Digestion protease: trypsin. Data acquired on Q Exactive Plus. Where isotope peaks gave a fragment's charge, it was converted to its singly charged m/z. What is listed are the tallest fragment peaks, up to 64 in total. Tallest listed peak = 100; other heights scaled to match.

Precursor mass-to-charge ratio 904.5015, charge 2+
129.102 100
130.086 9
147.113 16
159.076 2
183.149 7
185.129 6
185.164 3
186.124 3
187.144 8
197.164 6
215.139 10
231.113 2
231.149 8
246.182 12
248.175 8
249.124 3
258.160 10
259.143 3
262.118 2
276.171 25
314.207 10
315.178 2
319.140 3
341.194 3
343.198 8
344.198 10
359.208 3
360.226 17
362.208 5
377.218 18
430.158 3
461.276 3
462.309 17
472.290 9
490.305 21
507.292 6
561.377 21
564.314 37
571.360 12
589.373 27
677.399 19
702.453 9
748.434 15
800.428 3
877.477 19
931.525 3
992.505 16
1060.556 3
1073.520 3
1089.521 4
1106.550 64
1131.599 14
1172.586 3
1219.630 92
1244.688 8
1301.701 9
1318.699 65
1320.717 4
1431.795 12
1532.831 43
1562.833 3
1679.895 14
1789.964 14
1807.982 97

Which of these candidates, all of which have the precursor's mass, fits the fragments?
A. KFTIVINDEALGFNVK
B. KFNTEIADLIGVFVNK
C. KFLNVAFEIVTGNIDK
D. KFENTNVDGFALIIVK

Select A (KFTIVINDEALGFNVK). How many b and y ions does each candidate match? 25 for A, 7 for B, 4 for C and 6 for D.

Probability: 99%
Fragment matches: 147.113 y(1), 246.182 y(2), 360.226 y(3), 507.292 y(4), 564.314 y(5), 677.399 y(6), 748.434 y(7), 877.477 y(8), 992.505 y(9), 1106.550 y(10), 1219.630 y(11), 1318.699 y(12), 1431.795 y(13), 1532.831 y(14), 1679.895 y(15), 276.171 b(2), 377.218 b(3), 490.305 b(4), 589.373 b(5), 702.453 b(6), 931.525 b(8), 1131.599 b(10), 1244.688 b(11), 1301.701 b(12), 1562.833 b(14), 129.102 y(1)-H2O, 130.086 y(1)-NH3, 343.198 y(3)-NH3, 1089.521 y(10)-NH3, 258.160 b(2)-H2O, 259.143 b(2)-NH3, 359.208 b(3)-H2O, 472.290 b(4)-H2O, 571.360 b(5)-H2O, 248.175 a(2), 462.309 a(4), 561.377 a(5), 185.129 internal AL, 187.144 internal TI-CO, 215.139 internal TI, 231.113 internal FT-H2O, 249.124 internal FT, 262.118 internal FN, 314.207 internal TIV, 319.140 internal GFN, 344.198 internal FTI-H2O, 362.208 internal FTI, 430.158 internal NDEA, 461.276 internal FTIV